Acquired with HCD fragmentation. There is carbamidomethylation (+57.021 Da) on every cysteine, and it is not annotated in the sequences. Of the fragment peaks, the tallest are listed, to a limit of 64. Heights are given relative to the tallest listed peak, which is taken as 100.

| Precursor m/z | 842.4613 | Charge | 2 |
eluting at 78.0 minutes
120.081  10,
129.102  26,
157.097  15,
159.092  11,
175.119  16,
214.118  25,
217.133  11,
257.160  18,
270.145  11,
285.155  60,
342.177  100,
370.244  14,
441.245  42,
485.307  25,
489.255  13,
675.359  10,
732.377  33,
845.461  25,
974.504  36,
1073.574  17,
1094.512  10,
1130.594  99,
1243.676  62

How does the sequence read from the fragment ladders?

Precursor record: m/z 842.4613 | charge 2+ | neutral mass 1682.908 Da.

y series | from C-terminus | start H2O + H+ (19.018):
y1 175.119: +156.101 = R
y3 489.255: +314.136 = possibly Q + W
y5 675.359: +186.104 = possibly S + V
y6 732.377: +57.018 = G
y7 845.461: +113.084 = L/I
y8 974.504: +129.043 = E
y9 1073.574: +99.070 = V
y10 1130.594: +57.020 = G
y11 1243.676: +113.082 = L/I
From the final y ion to the whole peptide (MH+): 440.24 = a stretch that the mass alone does not identify

b-ion ladder, read starting at the N-terminus, from a single proton (1.007):
b ion 157.097: +156.090 = possibly R, or G + V
b ion 214.118: +57.021 = G
b ion 285.155: +71.037 = A
b ion 342.177: +57.022 = G
b ion 441.245: +99.068 = V

That gives {156.090}GAGVLGVELG{186.104}{314.136}R; these steps do not settle the rest. L = Leu or Ile.

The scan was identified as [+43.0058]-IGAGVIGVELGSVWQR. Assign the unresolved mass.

[+43.0058]-I accounts for the 156.090 gap (calc. 156.090).
SV accounts for the 186.104 gap (calc. 186.100).
WQ accounts for the 314.136 gap (calc. 314.138).
The whole peptide comes to 1682.910 Da, against 1682.908 measured.

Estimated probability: 99%
Fragment matches: 175.119 = y1 +R, 489.255 = y3 +WQ, 675.359 = y5 +SV, 732.377 = y6 +G, 845.461 = y7 +L, 974.504 = y8 +E, 1073.574 = y9 +V, 1130.594 = y10 +G, 1243.676 = y11 +I, 157.097 = b1 +[+43.0058]-I, 214.118 = b2 +G, 285.155 = b3 +A, 342.177 = b4 +G, 441.245 = b5 +V, 129.102 = a1, 257.160 = a3, 159.092 = W immonium